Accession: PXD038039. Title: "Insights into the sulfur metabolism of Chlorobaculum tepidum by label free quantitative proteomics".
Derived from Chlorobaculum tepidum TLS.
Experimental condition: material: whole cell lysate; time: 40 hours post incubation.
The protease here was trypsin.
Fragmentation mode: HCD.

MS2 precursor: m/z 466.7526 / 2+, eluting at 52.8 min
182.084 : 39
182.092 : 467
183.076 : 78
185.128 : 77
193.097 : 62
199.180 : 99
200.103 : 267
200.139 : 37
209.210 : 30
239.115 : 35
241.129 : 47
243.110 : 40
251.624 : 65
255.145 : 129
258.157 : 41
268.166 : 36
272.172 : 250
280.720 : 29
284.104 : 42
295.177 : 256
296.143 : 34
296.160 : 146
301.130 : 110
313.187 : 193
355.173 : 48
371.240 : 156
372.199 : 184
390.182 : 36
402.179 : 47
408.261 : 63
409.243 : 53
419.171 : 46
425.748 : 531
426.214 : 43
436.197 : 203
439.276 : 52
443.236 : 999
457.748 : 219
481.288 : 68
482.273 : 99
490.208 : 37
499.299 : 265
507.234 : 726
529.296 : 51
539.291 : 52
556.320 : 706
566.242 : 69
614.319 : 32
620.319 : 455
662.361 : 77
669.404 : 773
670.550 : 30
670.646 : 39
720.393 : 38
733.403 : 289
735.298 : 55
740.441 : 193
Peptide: QALLANM(ox)R
Posterior probability: 99%
Mods: oxidation on M7; Chemical formula: C38H69N13O12S; Mass error: -0.3 ppm; Intensity explained: 68%; Bond coverage: 4 of 7; Species: Chlorobaculum tepidum; Order not shown by the fragments: Q1-A2, N6-R8
Identified fragments: y4-CH4SO (443.236), y6-CH4SO (669.404), y4 (507.234), y5-CH4SO (556.320), b2-H2O (182.092), y5 (620.319), y6 (733.403), b2 (200.103), b3-H2O (295.177), p-H2O 2+ (457.748), y3 (436.197), b3 (313.187), y7-CH4SO (740.441), y3-CH4SO (372.199), b3-NH3 (296.160), b2-NH3 (183.076), b4-H2O (408.261), b4-NH3 (409.243), y3-NH3 (419.171), y2-CH4SO (258.157), y4-NH3 (490.208)
Further peaks fit a co-eluting peptide: YHTM(ox)QGYQVPR/3 at m/z 465.89, with y2 (272.172), b2 (301.130), y3 (371.240), b3 (402.179), y4 (499.299), y5 (662.361)